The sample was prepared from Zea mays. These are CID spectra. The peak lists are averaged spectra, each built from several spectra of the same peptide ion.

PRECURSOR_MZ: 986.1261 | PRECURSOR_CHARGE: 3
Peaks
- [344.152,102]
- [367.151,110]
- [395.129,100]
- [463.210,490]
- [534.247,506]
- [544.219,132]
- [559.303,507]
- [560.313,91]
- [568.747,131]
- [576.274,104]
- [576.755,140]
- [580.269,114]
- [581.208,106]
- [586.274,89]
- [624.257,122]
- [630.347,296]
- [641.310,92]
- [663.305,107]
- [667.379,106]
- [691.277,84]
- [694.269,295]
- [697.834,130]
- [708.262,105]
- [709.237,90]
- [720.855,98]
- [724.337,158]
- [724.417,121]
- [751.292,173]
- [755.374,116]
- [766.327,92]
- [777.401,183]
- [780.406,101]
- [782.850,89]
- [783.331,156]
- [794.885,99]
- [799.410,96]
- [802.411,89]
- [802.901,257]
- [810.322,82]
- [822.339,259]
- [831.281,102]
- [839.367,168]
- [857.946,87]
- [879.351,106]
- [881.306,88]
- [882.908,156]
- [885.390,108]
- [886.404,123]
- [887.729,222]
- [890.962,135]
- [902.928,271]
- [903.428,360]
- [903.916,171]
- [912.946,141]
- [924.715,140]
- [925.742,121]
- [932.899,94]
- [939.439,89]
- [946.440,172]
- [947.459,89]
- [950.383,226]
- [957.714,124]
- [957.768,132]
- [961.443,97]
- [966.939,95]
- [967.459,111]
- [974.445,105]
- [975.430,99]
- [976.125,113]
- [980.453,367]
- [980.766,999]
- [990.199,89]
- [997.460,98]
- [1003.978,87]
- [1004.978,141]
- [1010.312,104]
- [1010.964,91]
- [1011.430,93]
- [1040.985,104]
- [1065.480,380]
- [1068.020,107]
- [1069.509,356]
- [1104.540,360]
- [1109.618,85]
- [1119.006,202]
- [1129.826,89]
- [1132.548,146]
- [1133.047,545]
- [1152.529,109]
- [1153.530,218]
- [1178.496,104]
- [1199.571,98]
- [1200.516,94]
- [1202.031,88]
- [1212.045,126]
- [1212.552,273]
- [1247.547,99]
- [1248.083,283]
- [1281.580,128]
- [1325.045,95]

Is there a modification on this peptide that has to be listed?
Yes, this peptide has carbamidomethylation on C6, carbamidomethylation on C12 and carbamidomethylation on C21.

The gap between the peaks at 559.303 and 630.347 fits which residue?
The gap amounts to 71.044; the matching residue is alanine (A) at residue mass 71.037.

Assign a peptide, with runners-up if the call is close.
#1 ALDYAC(+57.02)GAGADC(+57.02)KPILQSGAC(+57.02)FAPDTVK (prob. 99%)

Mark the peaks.
559.303 is y5, 534.247 is b5, 463.210 is b4, 1065.480 is y10, 980.453 is prec-NH3³⁺, 903.428 is b17²⁺ iso1, 630.347 is y6, 694.269 is b6, 1248.083 is b24²⁺, 1212.552 is y23²⁺ iso1, 902.928 is b17²⁺, 822.339 is b8, 950.383 is b10, 777.401 is y7, 751.292 is b7, 946.440 is b18²⁺, 903.916 is b17²⁺ iso2, 576.755 is y11²⁺, 1212.045 is y23²⁺, 886.404 is y25³⁺, 1152.529 is y11, 1068.020 is y20²⁺, 879.351 is b9, 344.152 is internal QSGA, 395.129 is internal YAC(+57.02), 1247.547 is y24²⁺, 1199.571 is b23²⁺, 560.313 is y5 iso1, 802.411 is y15²⁺, 857.946 is y16-NH3²⁺, 1003.978 is y18²⁺